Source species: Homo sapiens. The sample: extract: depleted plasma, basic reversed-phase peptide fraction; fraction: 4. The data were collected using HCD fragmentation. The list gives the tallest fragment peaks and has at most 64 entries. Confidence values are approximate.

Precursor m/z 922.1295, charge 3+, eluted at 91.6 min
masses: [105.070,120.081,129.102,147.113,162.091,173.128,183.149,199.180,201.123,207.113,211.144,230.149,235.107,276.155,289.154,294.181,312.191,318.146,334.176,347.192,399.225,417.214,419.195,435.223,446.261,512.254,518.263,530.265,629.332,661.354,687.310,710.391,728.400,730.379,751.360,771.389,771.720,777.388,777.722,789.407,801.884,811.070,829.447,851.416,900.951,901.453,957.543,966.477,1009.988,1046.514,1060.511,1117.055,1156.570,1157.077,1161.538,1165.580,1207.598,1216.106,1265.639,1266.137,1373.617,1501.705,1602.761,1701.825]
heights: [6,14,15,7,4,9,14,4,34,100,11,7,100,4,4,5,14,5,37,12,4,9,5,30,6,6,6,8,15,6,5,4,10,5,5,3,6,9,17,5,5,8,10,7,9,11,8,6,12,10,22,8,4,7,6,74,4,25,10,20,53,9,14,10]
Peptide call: SFVTPLTSMVVTKPDDQEQSQVAEK [0.99]
PTMs: none
Matched intensity: 90%
Organism: Homo sapiens
Observed mass: 2763.367 Da
Residues whose order the peaks leave open: S1-F2, P14-D15, Q17-E18, S20-Q21
What each peak is: 120.081 (immonium F), 129.102 (y1-18), 147.113 (y1), 173.128 (VT-28 internal), 183.149 (PL-28 internal), 201.123 (VT internal), 207.113 (a2), 211.144 (PL internal), 230.149 (TK internal), 235.107 (b2), 276.155 (y2), 294.181 (TPL-18 internal), 312.191 (TPL internal), 318.146 (SMV internal), 334.176 (b3), 347.192 (y3), 399.225 (PLTS internal), 417.214 (b4-18), 419.195 (TSMV internal), 435.223 (b4), 446.261 (y4), 530.265 (PLTSM internal), 629.332 (PLTSMV internal), 661.354 (y6), 687.310 (y12(2+)), 728.400 (b7-18), 751.360 (y13(2+)), 789.407 (y7), 801.884 (y14(2+)), 811.070 (y22(3+)), 851.416 (y15(2+)), 900.951 (y16(2+)), 901.453 (y16(2+)+i), 966.477 (y17(2+)), 1009.988 (y18(2+)), 1046.514 (y9), 1060.511 (y19(2+)), 1117.055 (y20(2+)), 1156.570 (y21-18(2+)), 1157.077 (y21-17(2+)), 1161.538 (y10), 1165.580 (y21(2+)), 1207.598 (y22-17(2+)), 1216.106 (y22(2+)), 1265.639 (y23(2+)), 1266.137 (y23(2+)+i), 1373.617 (y12), 1501.705 (y13), 1602.761 (y14), 1701.825 (y15)